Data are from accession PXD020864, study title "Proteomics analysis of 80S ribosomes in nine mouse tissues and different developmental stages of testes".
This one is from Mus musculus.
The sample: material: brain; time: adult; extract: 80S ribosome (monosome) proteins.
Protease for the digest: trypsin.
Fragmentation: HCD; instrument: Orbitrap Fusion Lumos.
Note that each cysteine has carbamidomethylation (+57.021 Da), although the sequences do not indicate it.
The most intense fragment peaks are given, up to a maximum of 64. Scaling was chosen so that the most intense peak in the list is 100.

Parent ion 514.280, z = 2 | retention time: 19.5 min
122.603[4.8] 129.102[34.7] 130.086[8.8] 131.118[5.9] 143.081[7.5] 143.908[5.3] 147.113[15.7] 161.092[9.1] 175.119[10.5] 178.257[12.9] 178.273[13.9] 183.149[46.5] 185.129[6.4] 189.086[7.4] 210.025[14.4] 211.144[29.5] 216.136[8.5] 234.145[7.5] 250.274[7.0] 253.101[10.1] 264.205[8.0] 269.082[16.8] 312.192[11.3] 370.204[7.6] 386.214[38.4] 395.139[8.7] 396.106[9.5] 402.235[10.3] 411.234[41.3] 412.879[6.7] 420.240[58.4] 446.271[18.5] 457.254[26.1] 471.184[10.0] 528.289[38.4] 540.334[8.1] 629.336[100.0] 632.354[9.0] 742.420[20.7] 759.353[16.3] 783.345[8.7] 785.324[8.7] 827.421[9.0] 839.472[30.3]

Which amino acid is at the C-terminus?
It is arginine (R).

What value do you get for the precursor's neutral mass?
1026.545 Da, obtained as 2 × (m/z − 1.00728).

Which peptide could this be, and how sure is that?
STPLTAAPGGR
Confidence: 0.99

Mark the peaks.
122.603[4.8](?) 129.102[34.7](?) 130.086[8.8](?) 131.118[5.9](?) 143.081[7.5](AA internal) 143.908[5.3](?) 147.113[15.7](?) 161.092[9.1](a2) 175.119[10.5](y1) 178.257[12.9](?) 178.273[13.9](?) 183.149[46.5](PL-CO internal) 185.129[6.4](?) 189.086[7.4](b2) 210.025[14.4](?) 211.144[29.5](PL internal) 216.136[8.5](?) 234.145[7.5](?) 250.274[7.0](?) 253.101[10.1](?) 264.205[8.0](?) 269.082[16.8](?) 312.192[11.3](TPL internal) 370.204[7.6](?) 386.214[38.4](y4) 395.139[8.7](?) 396.106[9.5](?) 402.235[10.3](?) 411.234[41.3](y9-H2O++) 412.879[6.7](?) 420.240[58.4](y9++) 446.271[18.5](?) 457.254[26.1](y5) 471.184[10.0](?) 528.289[38.4](y6) 540.334[8.1](?) 629.336[100.0](y7) 632.354[9.0](?) 742.420[20.7](y8) 759.353[16.3](?) 783.345[8.7](?) 785.324[8.7](?) 827.421[9.0](?) 839.472[30.3](y9)

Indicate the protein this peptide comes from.
Vesicle transport through interaction with t-SNAREs homolog 1B (Vti1b, O88384), residues 97 to 107.

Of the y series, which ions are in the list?
y1, y4, y5, y6, y7, y8 and y9.

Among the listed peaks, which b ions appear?
b2.

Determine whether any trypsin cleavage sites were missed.
No missed sites.